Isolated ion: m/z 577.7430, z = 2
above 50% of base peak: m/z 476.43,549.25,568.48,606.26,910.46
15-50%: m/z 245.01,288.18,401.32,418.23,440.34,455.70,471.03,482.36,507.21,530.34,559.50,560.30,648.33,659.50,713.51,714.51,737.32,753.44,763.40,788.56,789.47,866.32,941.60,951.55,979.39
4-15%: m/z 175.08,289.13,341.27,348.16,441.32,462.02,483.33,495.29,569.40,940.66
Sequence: DEFDVMENR
Probability: 99%
Not ruled out: nothing close
Calculated mass: 1153.4710 Da | Precursor error: +0.4 ppm | Explained intensity: 48% | Bond coverage: 7 of 8 | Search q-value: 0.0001 | Protein: 5-dehydro-2-deoxygluconokinase (iolC, P42414) | Location: 207-215 | Organism: Bacillus subtilis
Peak identities:
y1 175.08
b2 245.01
y3 418.23
y7(2+) 455.70
b4 507.21
y4 549.25
prec-H2O(2+) 568.48
b5 606.26
y5 648.33
b6 737.32
y6 763.40
b7 866.32
y7 910.46

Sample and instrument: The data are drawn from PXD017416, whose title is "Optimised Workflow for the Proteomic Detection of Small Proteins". The material is from Bacillus subtilis subsp. subtilis str. 168. Sample details: strain: 168 trp+; material: cells; extract: trypsin digest; method: LTQ Orbitrap Elite, CID. For digestion, trypsin was used. These are CID spectra. MS2 resolution: low (0.5 m/z tolerance).